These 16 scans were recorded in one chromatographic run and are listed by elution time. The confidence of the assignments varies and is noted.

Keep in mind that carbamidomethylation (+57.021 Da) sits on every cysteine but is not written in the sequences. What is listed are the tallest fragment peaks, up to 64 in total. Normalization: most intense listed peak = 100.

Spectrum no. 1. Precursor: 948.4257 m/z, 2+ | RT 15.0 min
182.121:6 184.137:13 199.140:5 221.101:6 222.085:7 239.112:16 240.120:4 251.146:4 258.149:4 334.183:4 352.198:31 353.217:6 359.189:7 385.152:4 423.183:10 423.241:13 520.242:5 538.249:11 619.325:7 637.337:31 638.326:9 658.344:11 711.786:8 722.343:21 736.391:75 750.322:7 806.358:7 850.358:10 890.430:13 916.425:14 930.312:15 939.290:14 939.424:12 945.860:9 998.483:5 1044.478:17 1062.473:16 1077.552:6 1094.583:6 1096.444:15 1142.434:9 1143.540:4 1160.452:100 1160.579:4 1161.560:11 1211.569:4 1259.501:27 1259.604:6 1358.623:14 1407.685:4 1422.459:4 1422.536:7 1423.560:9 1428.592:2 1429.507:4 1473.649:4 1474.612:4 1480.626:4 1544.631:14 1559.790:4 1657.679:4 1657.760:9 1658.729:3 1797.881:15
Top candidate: THLADVVPSSS[+79.9663]PTTM[+15.9949]EK (fair, 65%); else THLADVVPSS[+79.9663]SPTTM[+15.9949]EK (speculative, 15%); else THLADVVPS[+79.9663]SSPTTM[+15.9949]EK (speculative, 5%)
These differ only in where the modification sits.
Measured neutral mass: 1894.837 Da
Peak assignments (best match): {"221.101": "b2-H2O", "239.112": "b2", "258.149": "y2-H2O", "334.183": "b3-H2O", "352.198": "b3", "359.189": "y3-CH4SO", "423.183": "y3", "423.241": "b4", "520.242": "b5-H2O", "619.325": "b6-H2O", "637.337": "b6", "722.343": "y6", "736.391": "b7", "916.425": "parent-CH4SO 2+", "939.424": "parent-H2O 2+", "1062.473": "y10-H3PO4", "1142.434": "y10-H2O", "1160.452": "y10", "1161.560": "y11-H3PO4", "1259.501": "y11", "1473.649": "b14", "1544.631": "y14", "1559.790": "y15-H3PO4", "1657.760": "y15"}

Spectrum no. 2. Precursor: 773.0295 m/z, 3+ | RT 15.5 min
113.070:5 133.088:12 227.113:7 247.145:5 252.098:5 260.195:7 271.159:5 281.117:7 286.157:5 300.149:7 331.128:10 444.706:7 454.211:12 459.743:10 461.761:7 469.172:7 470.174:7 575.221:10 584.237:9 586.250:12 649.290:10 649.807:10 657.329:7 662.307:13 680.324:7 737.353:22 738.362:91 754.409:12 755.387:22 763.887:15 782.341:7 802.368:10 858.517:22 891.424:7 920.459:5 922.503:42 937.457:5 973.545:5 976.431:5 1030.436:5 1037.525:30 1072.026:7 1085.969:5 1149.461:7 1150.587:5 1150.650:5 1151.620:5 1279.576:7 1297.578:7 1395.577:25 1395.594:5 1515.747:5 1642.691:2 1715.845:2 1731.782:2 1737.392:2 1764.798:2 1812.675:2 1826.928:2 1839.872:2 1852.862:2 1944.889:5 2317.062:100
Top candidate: RNS[+79.9663]NHLDSYLDPAFM[+15.9949]SLIK (good, 85%); else another sequence or form (speculative, 15%)
Mass error: +2.5 ppm
Explained intensity: 41%
Backbone bonds with an ion: 7 of 18
Measured neutral mass: 2316.067 Da
Peak assignments: {"260.195": "y2", "454.211": "b4-H3PO4", "461.761": "y8 2+", "575.221": "b9-H2O 2+", "584.237": "b9 2+", "649.290": "b11-H3PO4 2+", "754.409": "y6", "782.341": "b13 2+", "922.503": "y8", "1037.525": "y9", "1085.969": "b18 2+", "1149.461": "b9-H2O", "1297.578": "b11-H3PO4", "1395.577": "b11", "1515.747": "y13", "2317.062": "parent"}

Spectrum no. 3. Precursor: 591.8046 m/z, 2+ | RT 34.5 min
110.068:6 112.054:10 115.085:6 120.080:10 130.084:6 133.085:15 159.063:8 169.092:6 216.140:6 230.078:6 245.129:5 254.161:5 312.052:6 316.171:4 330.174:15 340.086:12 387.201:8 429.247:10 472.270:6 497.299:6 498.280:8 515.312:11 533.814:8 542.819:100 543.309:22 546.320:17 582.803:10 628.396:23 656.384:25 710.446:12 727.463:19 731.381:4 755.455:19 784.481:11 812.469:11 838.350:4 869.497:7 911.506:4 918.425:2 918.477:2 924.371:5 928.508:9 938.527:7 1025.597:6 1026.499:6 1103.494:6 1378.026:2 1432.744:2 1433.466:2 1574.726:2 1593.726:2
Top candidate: RPFAAIVGGS[+79.9663]K (firm, 99%)
Mass error: -1.0 ppm
Explained intensity: 64%
Backbone bonds with an ion: 8 of 10
Measured neutral mass: 1181.595 Da
Peak assignments: {"120.080": "immonium F", "130.084": "y1-NH3", "245.129": "int. PF", "254.161": "b2", "330.174": "y4-H3PO4", "387.201": "int. PFAA", "429.247": "y5-H3PO4", "472.270": "b4", "542.819": "parent-H3PO4 2+", "543.309": "b5", "582.803": "parent-H2O 2+", "628.396": "a6", "656.384": "b6", "727.463": "a7", "755.455": "b7", "784.481": "a8", "812.469": "b8", "869.497": "b9", "928.508": "y10-H3PO4", "938.527": "b10-H3PO4", "1026.499": "y10"}

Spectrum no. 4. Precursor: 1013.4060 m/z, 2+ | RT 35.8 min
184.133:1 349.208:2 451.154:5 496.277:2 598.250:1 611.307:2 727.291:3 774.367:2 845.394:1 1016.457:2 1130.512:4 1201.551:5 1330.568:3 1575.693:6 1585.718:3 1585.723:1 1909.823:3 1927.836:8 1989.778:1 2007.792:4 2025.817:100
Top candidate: GSES[+79.9663]PGTEANGNAYDFTTK (good, 85%); else GS[+79.9663]ESPGTEANGNAYDFTTK (speculative, 15%)
These differ only in where the modification sits.
Mass error: -1.3 ppm
Explained intensity: 79%
Backbone bonds with an ion: 9 of 18
Measured neutral mass: 2024.797 Da
Peak assignments (best match): {"349.208": "y3", "496.277": "y4", "598.250": "b7-H3PO4", "611.307": "y5", "727.291": "b8-H3PO4", "774.367": "y6", "845.394": "y7", "1016.457": "y9", "1130.512": "y10", "1201.551": "y11", "1585.718": "y15", "2025.817": "parent"}

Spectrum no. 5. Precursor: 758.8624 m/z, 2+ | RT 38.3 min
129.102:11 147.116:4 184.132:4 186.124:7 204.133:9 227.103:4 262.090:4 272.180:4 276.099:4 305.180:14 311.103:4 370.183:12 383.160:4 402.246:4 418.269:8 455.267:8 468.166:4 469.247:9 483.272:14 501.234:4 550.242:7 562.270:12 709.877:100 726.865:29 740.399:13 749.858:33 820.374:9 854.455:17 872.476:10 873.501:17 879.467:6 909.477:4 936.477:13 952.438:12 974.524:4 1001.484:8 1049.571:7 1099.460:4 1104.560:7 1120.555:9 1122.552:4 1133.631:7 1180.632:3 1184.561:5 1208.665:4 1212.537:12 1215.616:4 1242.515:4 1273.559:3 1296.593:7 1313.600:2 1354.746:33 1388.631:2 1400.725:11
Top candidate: SRGS[+79.9663]LGSLNM[+15.9949]ITGK (fair, 80%); else S[+79.9663]RGSLGSLNM[+15.9949]ITGK (speculative, 15%)
These differ only in where the modification sits.
Measured neutral mass: 1515.710 Da
Peak assignments (best match): {"129.102": "y1-H2O", "147.116": "y1", "186.124": "y2-H2O", "204.133": "y2", "305.180": "y3", "370.183": "b4-H3PO4", "418.269": "y4", "468.166": "b4", "483.272": "b5-H3PO4", "550.242": "b10 2+", "709.877": "parent-H3PO4 2+", "726.865": "parent-CH4SO 2+", "740.399": "b8-H3PO4", "749.858": "parent-H2O 2+", "820.374": "b8-H2O", "854.455": "b9-H3PO4", "879.467": "y8", "936.477": "y9", "952.438": "b9", "1001.484": "b10-H3PO4", "1049.571": "y10", "1099.460": "b10", "1184.561": "a11", "1212.537": "b11", "1215.616": "b12-H3PO4", "1296.593": "b12-NH3", "1313.600": "b12"}

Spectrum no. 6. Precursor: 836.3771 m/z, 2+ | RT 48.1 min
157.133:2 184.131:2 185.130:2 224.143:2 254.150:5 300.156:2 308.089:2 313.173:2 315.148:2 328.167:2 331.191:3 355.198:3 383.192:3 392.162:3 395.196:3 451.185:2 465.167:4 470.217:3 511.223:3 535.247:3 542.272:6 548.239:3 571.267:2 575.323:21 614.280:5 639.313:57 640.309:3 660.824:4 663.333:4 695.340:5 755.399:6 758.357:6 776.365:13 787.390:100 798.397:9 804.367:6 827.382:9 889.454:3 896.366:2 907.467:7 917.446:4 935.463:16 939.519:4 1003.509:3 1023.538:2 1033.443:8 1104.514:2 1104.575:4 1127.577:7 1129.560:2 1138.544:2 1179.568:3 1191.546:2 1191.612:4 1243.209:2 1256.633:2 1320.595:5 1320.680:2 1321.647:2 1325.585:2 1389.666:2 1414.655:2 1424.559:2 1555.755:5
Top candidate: ALS[+79.9663]ESTNLHPFM[+15.9949]TK (fair, 75%); else ALSES[+79.9663]TNLHPFM[+15.9949]TK (speculative, 20%); else ALSEST[+79.9663]NLHPFM[+15.9949]TK (speculative, 5%)
These differ only in where the modification sits.
Measured neutral mass: 1670.740 Da
Peak assignments (best match): {"157.133": "a2", "185.130": "b2", "254.150": "b3-H3PO4", "383.192": "b4-H3PO4", "392.162": "int. PFM[+15.9949]", "395.196": "y3", "470.217": "b5-H3PO4", "542.272": "y4", "571.267": "b6-H3PO4", "575.323": "y5-CH4SO", "639.313": "y5", "660.824": "y11 2+", "695.340": "y12-H3PO4 2+", "758.357": "y6-H2O", "776.365": "y6", "787.390": "parent-H3PO4 2+", "798.397": "b8-H3PO4", "827.382": "parent-H2O 2+", "889.454": "y7", "896.366": "b8", "935.463": "b9-H3PO4", "1003.509": "y8", "1033.443": "b9", "1179.568": "b11-H3PO4", "1256.633": "y11-CH4SO", "1389.666": "y12-H3PO4"}

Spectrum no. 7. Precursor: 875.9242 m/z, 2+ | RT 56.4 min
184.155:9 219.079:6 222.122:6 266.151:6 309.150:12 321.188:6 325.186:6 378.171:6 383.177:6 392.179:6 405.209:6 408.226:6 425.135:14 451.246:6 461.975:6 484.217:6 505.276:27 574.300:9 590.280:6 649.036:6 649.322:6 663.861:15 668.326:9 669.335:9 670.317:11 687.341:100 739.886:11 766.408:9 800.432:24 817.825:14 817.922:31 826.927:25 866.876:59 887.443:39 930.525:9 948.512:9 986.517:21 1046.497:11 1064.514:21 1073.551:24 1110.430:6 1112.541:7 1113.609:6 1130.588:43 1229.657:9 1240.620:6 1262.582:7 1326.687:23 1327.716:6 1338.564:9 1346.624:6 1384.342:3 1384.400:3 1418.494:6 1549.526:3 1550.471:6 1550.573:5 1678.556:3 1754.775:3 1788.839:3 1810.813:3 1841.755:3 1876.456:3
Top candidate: GVTS[+79.9663]PVGSVSLPNASNGK (fair, 80%); else GVT[+79.9663]SPVGSVSLPNASNGK (speculative, 15%)
These differ only in where the modification sits.
Taxon: Arabidopsis thaliana
Measured neutral mass: 1749.834 Da
Peak assignments (best match): {"325.186": "int. LPN", "405.209": "y4", "425.135": "b4", "590.280": "y6", "663.861": "y14 2+", "669.335": "y7-H2O", "670.317": "y7-NH3", "687.341": "y7", "766.408": "b9-H3PO4", "800.432": "y8", "826.927": "parent-H3PO4 2+", "887.443": "y9", "986.517": "y10", "1046.497": "b11-H2O", "1064.514": "b11", "1073.551": "y11", "1130.588": "y12", "1229.657": "y13", "1326.687": "y14", "1346.624": "b14"}

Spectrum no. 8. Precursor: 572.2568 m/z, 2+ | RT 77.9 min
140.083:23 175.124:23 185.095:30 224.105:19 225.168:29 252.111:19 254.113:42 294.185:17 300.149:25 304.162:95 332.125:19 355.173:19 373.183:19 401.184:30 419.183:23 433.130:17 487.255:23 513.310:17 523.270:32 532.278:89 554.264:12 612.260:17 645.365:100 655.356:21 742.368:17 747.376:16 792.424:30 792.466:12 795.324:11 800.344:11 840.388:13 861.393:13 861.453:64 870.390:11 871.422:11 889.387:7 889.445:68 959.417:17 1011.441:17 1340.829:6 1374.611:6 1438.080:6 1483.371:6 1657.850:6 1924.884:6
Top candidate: SPS[+79.9663]FILDER (firm, 99%)
Mass error: -1.6 ppm
Explained intensity: 52%
Backbone bonds with an ion: 6 of 8
Measured neutral mass: 1142.499 Da
Peak assignments: {"185.095": "b2", "254.113": "b3-H3PO4", "304.162": "y2", "401.184": "b4-H3PO4", "419.183": "y3", "523.270": "parent-H3PO4 2+", "532.278": "y4", "645.365": "y5", "742.368": "b7-H3PO4", "792.424": "y6", "861.453": "y7-H3PO4", "871.422": "b8-H3PO4", "959.417": "y7"}

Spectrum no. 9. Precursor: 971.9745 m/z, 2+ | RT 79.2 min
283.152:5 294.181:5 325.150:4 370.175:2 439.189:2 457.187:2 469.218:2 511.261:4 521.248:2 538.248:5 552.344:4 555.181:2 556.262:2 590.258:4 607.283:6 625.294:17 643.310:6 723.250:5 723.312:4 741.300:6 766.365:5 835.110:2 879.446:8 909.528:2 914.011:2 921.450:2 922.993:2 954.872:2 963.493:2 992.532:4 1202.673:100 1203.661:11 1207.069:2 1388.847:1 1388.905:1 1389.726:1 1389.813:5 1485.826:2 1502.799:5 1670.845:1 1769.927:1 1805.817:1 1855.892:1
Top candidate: S[+79.9663]SSVNSVPLILDIEDFK (tentative, 40%); else SS[+79.9663]SVNSVPLILDIEDFK (speculative, 30%); else SSS[+79.9663]VNSVPLILDIEDFK (speculative, 25%)
These differ only in where the modification sits.
Measured neutral mass: 1941.934 Da
Peak assignments (best match): {"294.181": "y2", "538.248": "y4", "555.181": "b5", "643.310": "b7-H3PO4", "766.365": "y6", "879.446": "y7", "922.993": "parent-H3PO4 2+", "992.532": "y8", "1202.673": "y10", "1502.799": "y13"}

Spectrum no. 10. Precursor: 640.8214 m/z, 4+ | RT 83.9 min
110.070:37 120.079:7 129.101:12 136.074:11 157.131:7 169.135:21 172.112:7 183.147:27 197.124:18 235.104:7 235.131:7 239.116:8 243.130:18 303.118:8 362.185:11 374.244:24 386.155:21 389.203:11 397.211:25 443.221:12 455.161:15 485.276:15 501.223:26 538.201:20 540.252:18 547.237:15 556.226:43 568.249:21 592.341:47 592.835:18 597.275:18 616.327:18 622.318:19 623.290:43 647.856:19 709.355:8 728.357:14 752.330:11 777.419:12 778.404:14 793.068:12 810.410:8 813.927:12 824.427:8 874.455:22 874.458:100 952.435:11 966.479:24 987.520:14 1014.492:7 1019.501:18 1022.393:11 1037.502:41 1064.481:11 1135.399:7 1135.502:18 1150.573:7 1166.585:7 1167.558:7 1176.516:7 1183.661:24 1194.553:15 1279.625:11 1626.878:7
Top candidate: LSGYHT[+79.9663]PVEAIEPVIPHHELGGK (tentative, 50%); else LS[+79.9663]GYHTPVEAIEPVIPHHELGGK (speculative, 35%); else LSGY[+79.9663]HTPVEAIEPVIPHHELGGK (speculative, 5%)
These differ only in where the modification sits.
Measured neutral mass: 2559.256 Da
Peak assignments (best match): {"110.070": "immonium H", "136.074": "immonium Y", "374.244": "y4", "389.203": "y7 2+", "397.211": "int. PVEA", "485.276": "y5-H2O", "501.223": "int. PHHE", "540.252": "b5-H2O", "568.249": "b10 2+", "592.341": "y11 2+", "616.327": "parent-H3PO4 4+", "647.856": "y12-H2O 2+", "777.419": "y7", "874.455": "y8", "966.479": "b9-H3PO4", "987.520": "y9", "1037.502": "b10-H3PO4", "1135.502": "b10", "1150.573": "b20 2+", "1183.661": "y11", "1279.625": "b12-H3PO4"}

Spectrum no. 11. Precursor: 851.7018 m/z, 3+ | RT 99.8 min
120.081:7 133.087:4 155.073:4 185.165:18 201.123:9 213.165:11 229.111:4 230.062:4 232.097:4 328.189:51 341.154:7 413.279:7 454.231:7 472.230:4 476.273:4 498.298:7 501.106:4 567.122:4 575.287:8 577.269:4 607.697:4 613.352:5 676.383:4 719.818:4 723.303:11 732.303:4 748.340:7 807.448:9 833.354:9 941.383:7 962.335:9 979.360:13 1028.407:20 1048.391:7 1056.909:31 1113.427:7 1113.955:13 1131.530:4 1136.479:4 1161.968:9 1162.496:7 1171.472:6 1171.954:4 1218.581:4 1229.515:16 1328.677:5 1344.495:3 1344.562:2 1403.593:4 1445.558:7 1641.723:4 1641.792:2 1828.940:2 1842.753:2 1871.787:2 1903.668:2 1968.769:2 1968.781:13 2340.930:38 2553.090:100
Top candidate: VIDLGSSCFETDHLCSY[+79.9663]VQSR (firm, 98%)
Mass error: +4.8 ppm
Explained intensity: 60%
Backbone bonds with an ion: 11 of 20
Measured neutral mass: 2552.084 Da
Peak assignments: {"120.081": "immonium F", "185.165": "a2", "328.189": "b3", "498.298": "b5", "723.303": "y11 2+", "732.303": "y5", "941.383": "y14 2+", "962.335": "y7-NH3", "979.360": "y7", "1028.407": "y16 2+", "1048.391": "y17-NH3 2+", "1056.909": "y17 2+", "1161.968": "y19-H2O 2+", "1229.515": "y9", "1344.562": "y10", "1968.769": "y15", "2340.930": "y19", "2553.090": "parent"}

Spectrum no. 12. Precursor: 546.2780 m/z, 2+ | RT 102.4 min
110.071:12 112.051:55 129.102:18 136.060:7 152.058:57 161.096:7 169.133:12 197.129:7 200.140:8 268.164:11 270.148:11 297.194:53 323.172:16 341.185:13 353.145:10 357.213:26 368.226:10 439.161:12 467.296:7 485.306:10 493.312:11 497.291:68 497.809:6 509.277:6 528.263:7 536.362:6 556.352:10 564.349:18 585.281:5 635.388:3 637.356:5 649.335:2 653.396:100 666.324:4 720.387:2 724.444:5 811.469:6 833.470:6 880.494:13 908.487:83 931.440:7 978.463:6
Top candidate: LS[+79.9663]SAPAKPVAA (firm, 98%)
Mass error: -0.9 ppm
Explained intensity: 52%
Backbone bonds with an ion: 7 of 10
Measured neutral mass: 1090.541 Da
Peak assignments: {"268.164": "int. PVA", "270.148": "b3-H3PO4", "297.194": "int. PAK", "341.185": "b4-H3PO4", "357.213": "y4", "439.161": "b4", "485.306": "y5", "493.312": "int. PAKPV", "497.291": "parent-H3PO4 2+", "509.277": "b6-H3PO4", "556.352": "y6", "564.349": "int. PAKPVA", "637.356": "b7-H3PO4", "653.396": "y7", "724.444": "y8", "811.469": "y9", "880.494": "y10-H3PO4", "978.463": "y10"}

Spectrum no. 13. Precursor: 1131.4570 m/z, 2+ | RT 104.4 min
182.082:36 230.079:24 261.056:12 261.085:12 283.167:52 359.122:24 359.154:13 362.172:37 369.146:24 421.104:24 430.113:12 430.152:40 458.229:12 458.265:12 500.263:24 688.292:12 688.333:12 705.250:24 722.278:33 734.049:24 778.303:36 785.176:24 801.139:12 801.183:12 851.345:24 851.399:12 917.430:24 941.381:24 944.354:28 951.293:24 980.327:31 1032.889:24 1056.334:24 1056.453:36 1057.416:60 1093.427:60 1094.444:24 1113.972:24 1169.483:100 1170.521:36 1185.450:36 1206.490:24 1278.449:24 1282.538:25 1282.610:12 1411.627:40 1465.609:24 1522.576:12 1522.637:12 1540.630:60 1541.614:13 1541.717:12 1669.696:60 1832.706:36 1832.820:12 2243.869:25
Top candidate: DNEAYEEELLDYEEEDEK (firm, 99%)
Mass error: -1.1 ppm
Explained intensity: 33%
Backbone bonds with an ion: 9 of 17
Measured neutral mass: 2260.899 Da
Peak assignments: {"230.079": "b2", "359.122": "b3", "430.152": "b4", "705.250": "b6-NH3", "778.303": "y6", "941.381": "y7", "1093.427": "b9", "1169.483": "y9", "1411.627": "y11", "1522.637": "y12-H2O", "1540.630": "y12", "1669.696": "y13"}

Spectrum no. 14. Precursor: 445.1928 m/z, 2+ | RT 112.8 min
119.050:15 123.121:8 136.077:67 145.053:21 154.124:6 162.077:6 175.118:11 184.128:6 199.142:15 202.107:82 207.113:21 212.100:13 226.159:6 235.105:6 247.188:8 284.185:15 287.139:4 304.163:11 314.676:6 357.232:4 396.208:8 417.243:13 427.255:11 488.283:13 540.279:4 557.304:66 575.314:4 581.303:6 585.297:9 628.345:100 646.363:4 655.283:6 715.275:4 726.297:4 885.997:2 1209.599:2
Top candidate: YAS[+79.9663]AIER (firm, 99%)
Mass error: -3.6 ppm
Explained intensity: 57%
Backbone bonds with an ion: 5 of 6
Measured neutral mass: 888.371 Da
Peak assignments: {"136.077": "immonium Y", "175.118": "y1", "207.113": "a2", "235.105": "b2", "287.139": "y2-NH3", "304.163": "y2", "314.676": "y6-H3PO4 2+", "396.208": "parent-H3PO4 2+", "417.243": "y3", "488.283": "y4", "557.304": "y5-H3PO4", "628.345": "y6-H3PO4", "655.283": "y5", "715.275": "b6"}

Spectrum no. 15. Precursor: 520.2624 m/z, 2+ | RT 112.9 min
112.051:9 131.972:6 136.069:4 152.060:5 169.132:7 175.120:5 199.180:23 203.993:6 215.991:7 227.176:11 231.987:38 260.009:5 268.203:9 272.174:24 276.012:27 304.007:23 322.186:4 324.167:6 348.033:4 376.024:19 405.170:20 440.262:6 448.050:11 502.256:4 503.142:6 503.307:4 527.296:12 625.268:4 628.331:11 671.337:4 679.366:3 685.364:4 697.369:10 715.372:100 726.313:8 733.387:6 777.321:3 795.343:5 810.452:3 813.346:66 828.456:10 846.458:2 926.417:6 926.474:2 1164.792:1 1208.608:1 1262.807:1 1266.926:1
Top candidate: IISTSVS[+79.9663]PR (good, 95%)
Mass error: -0.8 ppm
Explained intensity: 52%
Backbone bonds with an ion: 6 of 8
Taxon: Arabidopsis thaliana
Measured neutral mass: 1038.510 Da
Peak assignments: {"175.120": "y1", "199.180": "a2", "227.176": "b2", "272.174": "y2", "440.262": "y4-H3PO4", "527.296": "y5-H3PO4", "625.268": "y5", "628.331": "y6-H3PO4", "715.372": "y7-H3PO4", "726.313": "y6", "795.343": "y7-H2O", "813.346": "y7", "828.456": "y8-H3PO4", "926.417": "y8"}

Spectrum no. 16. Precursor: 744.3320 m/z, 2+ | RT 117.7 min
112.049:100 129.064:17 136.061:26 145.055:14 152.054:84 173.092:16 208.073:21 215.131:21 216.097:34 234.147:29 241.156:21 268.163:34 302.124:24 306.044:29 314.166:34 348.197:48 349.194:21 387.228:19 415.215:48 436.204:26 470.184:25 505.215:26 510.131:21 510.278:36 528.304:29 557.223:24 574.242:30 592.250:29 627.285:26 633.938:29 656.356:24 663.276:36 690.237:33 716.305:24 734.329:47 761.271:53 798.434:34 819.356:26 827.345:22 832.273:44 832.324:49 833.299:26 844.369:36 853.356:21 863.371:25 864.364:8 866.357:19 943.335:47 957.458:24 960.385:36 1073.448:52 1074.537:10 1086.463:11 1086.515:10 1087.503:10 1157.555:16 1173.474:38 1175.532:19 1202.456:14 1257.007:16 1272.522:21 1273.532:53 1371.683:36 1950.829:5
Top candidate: ITAELQAASS[+79.9663]SDSK (fair, 65%); else ITAELQAAS[+79.9663]SSDSK (speculative, 25%); else ITAELQAASSS[+79.9663]DSK (speculative, 5%)
These differ only in where the modification sits.
Measured neutral mass: 1486.649 Da
Peak assignments (best match): {"234.147": "y2", "268.163": "b3-H2O", "415.215": "b4", "436.204": "y4", "528.304": "b5", "592.250": "y6-H3PO4", "656.356": "b6", "690.237": "y6", "734.329": "y8-H3PO4", "761.271": "y7", "798.434": "b8", "832.324": "y8", "943.335": "y9-NH3", "960.385": "y9", "1073.448": "y10", "1175.532": "y12-H3PO4", "1273.532": "y12"}

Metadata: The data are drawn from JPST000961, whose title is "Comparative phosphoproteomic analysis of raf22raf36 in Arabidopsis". Taxon: Arabidopsis thaliana. Cleaved with trypsin. The mass spectrometer was TripleTOF 5600.